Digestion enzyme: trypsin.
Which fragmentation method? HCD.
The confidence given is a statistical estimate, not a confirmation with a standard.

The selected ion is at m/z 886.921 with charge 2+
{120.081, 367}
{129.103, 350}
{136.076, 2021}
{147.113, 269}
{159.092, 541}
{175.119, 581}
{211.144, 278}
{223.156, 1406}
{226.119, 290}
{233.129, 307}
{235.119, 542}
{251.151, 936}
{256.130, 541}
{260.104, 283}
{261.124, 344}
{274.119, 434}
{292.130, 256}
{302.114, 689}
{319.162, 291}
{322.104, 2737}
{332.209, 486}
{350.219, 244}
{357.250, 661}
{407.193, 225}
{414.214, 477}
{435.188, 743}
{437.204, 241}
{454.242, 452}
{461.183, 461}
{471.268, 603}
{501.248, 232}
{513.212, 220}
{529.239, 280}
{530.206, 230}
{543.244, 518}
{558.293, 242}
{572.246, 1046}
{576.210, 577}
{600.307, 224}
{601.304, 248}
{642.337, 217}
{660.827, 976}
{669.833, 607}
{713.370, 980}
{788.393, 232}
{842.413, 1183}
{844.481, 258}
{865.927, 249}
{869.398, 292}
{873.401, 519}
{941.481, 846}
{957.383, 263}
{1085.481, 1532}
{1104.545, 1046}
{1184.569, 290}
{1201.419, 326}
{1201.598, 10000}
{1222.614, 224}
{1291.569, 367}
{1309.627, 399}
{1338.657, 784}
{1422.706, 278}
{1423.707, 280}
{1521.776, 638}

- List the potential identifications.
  {"(carb)-DYLHPYVEAGNPQAR": "confident"}

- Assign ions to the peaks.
  136.076 is immonium Y | 175.119 is y1 | 223.156 is LH-28 internal | 226.119 is PQ internal | 233.129 is PY-28 internal | 235.119 is HP internal | 251.151 is LH internal | 261.124 is PY internal | 322.104 is b2 | 407.193 is a3 | 414.214 is YLH internal | 435.188 is b3 | 454.242 is y4-17 | 471.268 is y4 | 572.246 is b4 | 601.304 is y11^2 | 642.337 is y6 | 660.827 is y12-18^2 | 669.833 is y12^2 | 713.370 is y7 | 842.413 is y8 | 941.481 is y9 | 1104.545 is y10 | 1184.569 is y11-17 | 1201.598 is y11 | 1338.657 is y12

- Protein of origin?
  Probable helicase with zinc finger domain (HELZ, P42694), residues 709 to 723.

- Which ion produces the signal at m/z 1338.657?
  The peak at m/z 1338.657 comes from y12, that is, the last 12 residues (HPYVEAGNPQAR), charge 1+.